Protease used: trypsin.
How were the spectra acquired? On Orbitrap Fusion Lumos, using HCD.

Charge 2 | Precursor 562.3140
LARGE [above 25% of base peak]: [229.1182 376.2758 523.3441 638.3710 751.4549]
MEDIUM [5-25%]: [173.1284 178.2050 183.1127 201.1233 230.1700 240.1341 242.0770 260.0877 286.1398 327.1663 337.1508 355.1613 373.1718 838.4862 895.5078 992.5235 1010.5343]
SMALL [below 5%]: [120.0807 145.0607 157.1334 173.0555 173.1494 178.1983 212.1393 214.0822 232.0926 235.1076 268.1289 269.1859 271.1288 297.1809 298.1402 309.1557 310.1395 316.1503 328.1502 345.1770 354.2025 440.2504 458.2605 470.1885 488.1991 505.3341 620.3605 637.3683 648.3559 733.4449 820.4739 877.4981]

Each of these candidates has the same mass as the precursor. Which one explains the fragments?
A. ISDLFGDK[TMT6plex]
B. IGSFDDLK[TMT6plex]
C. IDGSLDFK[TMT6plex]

Candidate C.

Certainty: confident
Fragment ions:
m/z 376.2758: y1+
m/z 523.3441: y2+
m/z 638.3710: y3+
m/z 751.4549: y4+
m/z 838.4862: y5+
m/z 895.5078: y6+
m/z 1010.5343: y7+
m/z 229.1182: b2+
m/z 286.1398: b3+
m/z 373.1718: b4+
m/z 505.3341: y2-H2O+
m/z 620.3605: y3-H2O+
m/z 733.4449: y4-H2O+
m/z 820.4739: y5-H2O+
m/z 877.4981: y6-H2O+
m/z 992.5235: y7-H2O+
m/z 268.1289: b3-H2O+
m/z 355.1613: b4-H2O+
m/z 201.1233: a2+
m/z 345.1770: a4+
m/z 145.0607: int. GS
m/z 173.0555: int. DG
m/z 242.0770: int. DGS-H2O
m/z 260.0877: int. DGS
m/z 298.1402: int. SLD-H2O
m/z 316.1503: int. SLD
m/z 120.0807: imm(F)
m/z 230.1700: whole tag